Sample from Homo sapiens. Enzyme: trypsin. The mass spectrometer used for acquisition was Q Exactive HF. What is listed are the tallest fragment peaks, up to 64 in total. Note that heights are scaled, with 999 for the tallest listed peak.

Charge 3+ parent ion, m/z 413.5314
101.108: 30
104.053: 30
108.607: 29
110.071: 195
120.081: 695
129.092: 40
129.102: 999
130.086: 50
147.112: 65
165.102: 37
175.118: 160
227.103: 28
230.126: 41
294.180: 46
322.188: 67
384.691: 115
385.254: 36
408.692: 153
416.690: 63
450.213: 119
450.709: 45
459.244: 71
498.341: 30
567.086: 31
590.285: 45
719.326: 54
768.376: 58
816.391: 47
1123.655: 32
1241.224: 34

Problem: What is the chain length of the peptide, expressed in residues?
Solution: Peptide length = 9 residues.

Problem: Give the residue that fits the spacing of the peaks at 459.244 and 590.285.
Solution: The distance between the peaks is 131.041, which fits the residue mass of methionine (M), 131.040.

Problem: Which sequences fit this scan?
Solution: {"FKM[Oxidation]PEMHFR": 0.99}

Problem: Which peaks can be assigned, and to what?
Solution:
101.108  K immonium
104.053  M immonium
110.071  H immonium
120.081  F immonium
175.118  y1
227.103  internal-PE
230.126  y3^2
322.188  y2
408.692  y6^2
459.244  y3
590.285  y4
719.326  y5

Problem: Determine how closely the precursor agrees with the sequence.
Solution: The error is -1.0 ppm relative to the theoretical m/z of 413.5318.